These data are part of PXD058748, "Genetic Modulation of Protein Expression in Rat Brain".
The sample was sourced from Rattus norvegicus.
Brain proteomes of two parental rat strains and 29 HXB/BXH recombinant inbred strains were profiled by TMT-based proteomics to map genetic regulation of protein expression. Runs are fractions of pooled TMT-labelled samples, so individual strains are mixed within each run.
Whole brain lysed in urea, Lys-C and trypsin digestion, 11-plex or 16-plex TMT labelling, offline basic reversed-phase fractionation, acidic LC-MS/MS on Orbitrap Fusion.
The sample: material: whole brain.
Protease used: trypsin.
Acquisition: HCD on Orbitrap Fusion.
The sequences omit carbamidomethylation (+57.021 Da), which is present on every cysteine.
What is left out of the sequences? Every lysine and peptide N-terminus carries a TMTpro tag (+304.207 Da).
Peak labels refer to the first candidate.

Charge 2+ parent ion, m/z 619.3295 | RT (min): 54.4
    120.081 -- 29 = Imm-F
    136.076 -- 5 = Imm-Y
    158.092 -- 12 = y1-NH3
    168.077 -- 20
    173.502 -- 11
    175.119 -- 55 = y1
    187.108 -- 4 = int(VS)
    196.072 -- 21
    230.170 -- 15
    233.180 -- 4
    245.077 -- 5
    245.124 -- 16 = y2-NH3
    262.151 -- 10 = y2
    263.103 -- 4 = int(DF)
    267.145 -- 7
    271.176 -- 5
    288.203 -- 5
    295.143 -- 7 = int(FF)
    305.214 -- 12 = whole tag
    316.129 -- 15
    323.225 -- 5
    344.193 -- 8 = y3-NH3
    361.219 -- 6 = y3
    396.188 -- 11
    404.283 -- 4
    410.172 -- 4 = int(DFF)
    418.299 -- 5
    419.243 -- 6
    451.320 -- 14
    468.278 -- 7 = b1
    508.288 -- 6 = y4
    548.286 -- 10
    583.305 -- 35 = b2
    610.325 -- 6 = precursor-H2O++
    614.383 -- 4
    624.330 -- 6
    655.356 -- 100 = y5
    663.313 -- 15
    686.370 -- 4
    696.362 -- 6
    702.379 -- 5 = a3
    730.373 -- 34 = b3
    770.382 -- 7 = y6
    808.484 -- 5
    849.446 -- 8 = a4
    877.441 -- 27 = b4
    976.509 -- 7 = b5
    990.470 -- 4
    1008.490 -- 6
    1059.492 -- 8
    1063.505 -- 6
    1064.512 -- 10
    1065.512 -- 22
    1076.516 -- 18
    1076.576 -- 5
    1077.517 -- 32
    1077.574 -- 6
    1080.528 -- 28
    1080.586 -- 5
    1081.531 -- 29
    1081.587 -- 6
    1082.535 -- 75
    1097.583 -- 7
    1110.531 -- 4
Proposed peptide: YDFFVSR, 99%
Modifications: only the fixed ones; Calculated mass: 1236.6464 Da; Measured neutral mass: 1236.644 Da